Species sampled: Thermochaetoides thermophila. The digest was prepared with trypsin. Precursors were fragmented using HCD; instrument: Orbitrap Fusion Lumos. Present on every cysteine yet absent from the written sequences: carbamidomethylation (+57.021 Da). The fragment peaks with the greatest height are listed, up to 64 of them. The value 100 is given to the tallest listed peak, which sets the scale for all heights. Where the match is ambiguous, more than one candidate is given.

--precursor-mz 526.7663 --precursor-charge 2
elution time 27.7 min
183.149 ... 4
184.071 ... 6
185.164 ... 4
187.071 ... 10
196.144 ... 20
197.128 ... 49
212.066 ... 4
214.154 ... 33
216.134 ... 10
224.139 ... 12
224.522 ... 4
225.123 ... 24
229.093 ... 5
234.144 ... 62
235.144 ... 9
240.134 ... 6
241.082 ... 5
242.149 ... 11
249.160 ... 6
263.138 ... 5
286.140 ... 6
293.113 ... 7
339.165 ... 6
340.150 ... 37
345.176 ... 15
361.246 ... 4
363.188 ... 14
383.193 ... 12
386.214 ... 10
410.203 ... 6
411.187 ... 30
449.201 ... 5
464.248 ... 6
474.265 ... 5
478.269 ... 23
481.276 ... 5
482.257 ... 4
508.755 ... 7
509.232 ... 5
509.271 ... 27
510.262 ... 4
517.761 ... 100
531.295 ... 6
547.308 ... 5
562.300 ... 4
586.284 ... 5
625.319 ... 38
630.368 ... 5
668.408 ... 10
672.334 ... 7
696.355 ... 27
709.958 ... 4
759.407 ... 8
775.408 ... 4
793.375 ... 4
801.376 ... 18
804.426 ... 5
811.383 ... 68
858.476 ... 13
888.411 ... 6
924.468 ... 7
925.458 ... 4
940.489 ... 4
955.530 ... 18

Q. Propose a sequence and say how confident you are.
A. QLDAVYESK
Reliability: 0.99

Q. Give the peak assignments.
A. 517.761 -> precursor-H2O++ | 811.383 -> y7 | 234.144 -> y2 | 625.319 -> y5 | 340.150 -> b3-NH3 | 214.154 -> a2 | 411.187 -> b4-NH3 | 509.271 -> b5-H2O | 696.355 -> y6 | 225.123 -> b2-NH3 | 801.376 -> b7-H2O | 345.176 -> y3-H2O | 363.188 -> y3 | 224.139 -> b2-H2O | 242.149 -> b2 | 216.134 -> y2-H2O | 187.071 -> DA internal | 235.144 -> VY-CO internal | 672.334 -> b6-H2O | 924.468 -> y8 | 293.113 -> YE internal | 410.203 -> b4-H2O | 339.165 -> b3-H2O | 888.411 -> b8-H2O | 286.140 -> DAV internal | 449.201 -> DAVY internal | 263.138 -> VY internal | 793.375 -> y7-H2O

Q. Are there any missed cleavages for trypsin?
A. No.

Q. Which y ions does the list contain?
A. y2, y3, y5, y6, y7 and y8.

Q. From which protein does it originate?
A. 60S ribosomal protein L4-like protein (CTHT_0061540, G0SFC3, Chaetomium thermophilum), residues 264 to 272.